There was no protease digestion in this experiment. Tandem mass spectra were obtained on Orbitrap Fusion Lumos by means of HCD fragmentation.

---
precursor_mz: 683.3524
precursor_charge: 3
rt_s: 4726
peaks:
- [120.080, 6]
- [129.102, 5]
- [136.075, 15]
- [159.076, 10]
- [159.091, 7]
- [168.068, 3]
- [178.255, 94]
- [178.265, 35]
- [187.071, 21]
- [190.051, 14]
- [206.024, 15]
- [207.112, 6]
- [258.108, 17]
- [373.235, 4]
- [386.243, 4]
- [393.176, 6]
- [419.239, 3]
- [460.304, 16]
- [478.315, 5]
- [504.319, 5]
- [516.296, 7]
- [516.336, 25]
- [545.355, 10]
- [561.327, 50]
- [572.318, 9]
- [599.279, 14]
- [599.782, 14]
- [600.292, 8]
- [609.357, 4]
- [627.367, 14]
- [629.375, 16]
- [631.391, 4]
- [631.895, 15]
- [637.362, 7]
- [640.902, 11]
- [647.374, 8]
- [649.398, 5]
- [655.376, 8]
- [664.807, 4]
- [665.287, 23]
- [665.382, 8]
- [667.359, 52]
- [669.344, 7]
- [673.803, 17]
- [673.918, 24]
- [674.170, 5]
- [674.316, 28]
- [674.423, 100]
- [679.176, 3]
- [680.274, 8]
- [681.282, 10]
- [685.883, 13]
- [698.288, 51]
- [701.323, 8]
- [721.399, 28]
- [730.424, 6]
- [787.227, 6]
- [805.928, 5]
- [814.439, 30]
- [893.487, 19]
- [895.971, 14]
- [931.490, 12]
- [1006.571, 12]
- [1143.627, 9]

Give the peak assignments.
| m/z | ion |
|---|---|
| 419.239 | y3 |
| 629.375 | y5 |
| 730.424 | y6 |
| 893.487 | y7 |
| 1006.571 | y8 |
| 1143.627 | y9 |
| 572.318 | y9^2+ |
| 685.883 | y12^2+ |
| 721.399 | y13^2+ |
| 814.439 | y14^2+ |
| 895.971 | y15^2+ |
| 931.490 | y16^2+ |
| 187.071 | b2 |
| 258.108 | b3 |
| 805.928 | y14-NH3^2+ |
| 159.076 | a2 |
| 120.080 | imm. F |
| 136.075 | imm. Y |
| 159.091 | imm. W |

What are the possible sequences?
1. GEAYWAGGLHLYTPLPFR (firm, 99%)

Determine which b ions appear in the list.
b2 and b3.

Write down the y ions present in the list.
y3, y5, y6, y7, y8, y9, y12, y13, y14, y15 and y16.